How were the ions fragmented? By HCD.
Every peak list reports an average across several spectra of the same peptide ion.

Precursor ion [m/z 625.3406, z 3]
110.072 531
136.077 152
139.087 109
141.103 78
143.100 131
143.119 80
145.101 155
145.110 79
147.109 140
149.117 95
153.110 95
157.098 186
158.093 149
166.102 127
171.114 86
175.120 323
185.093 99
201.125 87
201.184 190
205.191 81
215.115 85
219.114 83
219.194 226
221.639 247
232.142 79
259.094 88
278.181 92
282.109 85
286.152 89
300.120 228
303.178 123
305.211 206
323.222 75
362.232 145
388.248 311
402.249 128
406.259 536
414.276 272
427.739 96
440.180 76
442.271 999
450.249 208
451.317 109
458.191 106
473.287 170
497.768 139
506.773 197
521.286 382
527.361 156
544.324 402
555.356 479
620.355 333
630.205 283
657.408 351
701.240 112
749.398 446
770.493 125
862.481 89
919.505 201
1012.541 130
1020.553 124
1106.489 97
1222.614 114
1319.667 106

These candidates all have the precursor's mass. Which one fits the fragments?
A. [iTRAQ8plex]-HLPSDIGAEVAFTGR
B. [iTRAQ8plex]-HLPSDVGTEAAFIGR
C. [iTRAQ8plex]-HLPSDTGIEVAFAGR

The answer is [iTRAQ8plex]-HLPSDTGIEVAFAGR, option C. Matched fragment ions of the b and y series: 10 for A, 10 for B and 19 for C.

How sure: 0.99
Explained peaks:
imm(H): 110.072
internal GI-CO: 143.119
internal PS-CO: 157.098
y1-NH3: 158.093
internal GI: 171.114
y1: 175.120
internal PS: 185.093
y2-NH3: 215.115
internal AF: 219.114
b1^2+: 221.639
y2: 232.142
b2^2+: 278.181
internal PSD-H2O: 282.109
y3-NH3: 286.152
internal PSD: 300.120
y3: 303.178
tag ion: 305.211
a1: 414.276
b5^2+: 427.739
b1: 442.271
y4: 450.249
internal PSDTG: 458.191
b7-H2O^2+: 497.768
b7^2+: 506.773
y5: 521.286
a2: 527.361
b2: 555.356
y6: 620.355
y7: 749.398
y8: 862.481
y9: 919.505
b7: 1012.541
y10: 1020.553
y12: 1222.614
y13: 1319.667